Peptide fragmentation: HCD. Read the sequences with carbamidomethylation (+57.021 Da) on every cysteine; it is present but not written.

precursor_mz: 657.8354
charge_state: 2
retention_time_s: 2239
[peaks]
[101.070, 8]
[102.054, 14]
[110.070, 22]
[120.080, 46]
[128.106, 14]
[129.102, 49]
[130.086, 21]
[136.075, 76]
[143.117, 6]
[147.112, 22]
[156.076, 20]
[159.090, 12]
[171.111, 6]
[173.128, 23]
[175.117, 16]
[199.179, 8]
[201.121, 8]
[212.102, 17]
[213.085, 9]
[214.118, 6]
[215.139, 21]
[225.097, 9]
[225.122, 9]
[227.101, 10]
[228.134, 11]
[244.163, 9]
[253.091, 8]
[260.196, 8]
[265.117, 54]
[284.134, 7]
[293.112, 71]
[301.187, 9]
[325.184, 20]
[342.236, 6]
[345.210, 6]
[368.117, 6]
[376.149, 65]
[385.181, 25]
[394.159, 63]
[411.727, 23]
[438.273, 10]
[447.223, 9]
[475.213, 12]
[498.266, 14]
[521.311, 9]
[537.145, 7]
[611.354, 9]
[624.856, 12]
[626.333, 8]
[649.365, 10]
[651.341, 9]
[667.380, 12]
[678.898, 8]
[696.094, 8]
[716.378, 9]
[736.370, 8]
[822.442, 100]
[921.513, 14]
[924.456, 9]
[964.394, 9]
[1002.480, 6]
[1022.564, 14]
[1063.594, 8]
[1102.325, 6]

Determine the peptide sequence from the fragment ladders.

Precursor neutral mass is 1313.656 Da (m/z 657.8354, charge state 2+).

y ions: C-terminus first, starting mass water plus a proton (19.018):
y1 156.076: +137.058 = H
y2 284.134: +128.058 = Q
y3 385.181: +101.047 = T
y4 498.266: +113.085 = L/I
y5 611.354: +113.088 = L/I
y7 822.442: +211.088 = possibly N + P
y8 921.513: +99.071 = V
y9 1022.564: +101.051 = T
Delta mass, final y ion to intact peptide (MH+): 292.10 = possibly E + Y

Reading the b ions from the N-terminus, with a proton (1.007) as the start:
b2 293.112: +292.105 = possibly E + Y
b3 394.159: +101.047 = T

Partial sequence: (292.105 Da)TV(211.088 Da)LLTQH. Mass does not tell L from I, so L stands for either.

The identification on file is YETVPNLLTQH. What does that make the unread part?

YE weighs 292.106, for the gap of 292.105.
PN weighs 211.096, for the gap of 211.088.
The peptide's calculated mass is 1313.662 Da.

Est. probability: 0.99
Marked peaks: Imm-Q at 101.070 | Imm-E at 102.054 | Imm-H at 110.070 | Imm-Y at 136.075 | y1 at 156.076 | TV-28 internal at 173.128 | TV internal at 201.121 | PN internal at 212.102 | LT internal at 215.139 | NL internal at 228.134 | a2 at 265.117 | y2 at 284.134 | b2 at 293.112 | PNL internal at 325.184 | b3-18 at 376.149 | y3 at 385.181 | b3 at 394.159 | y7(2+) at 411.727 | PNLL internal at 438.273 | b4-18 at 475.213 | y4 at 498.266 | y5 at 611.354 | PNLLTQ internal at 667.380 | y7 at 822.442 | y8 at 921.513 | y9 at 1022.564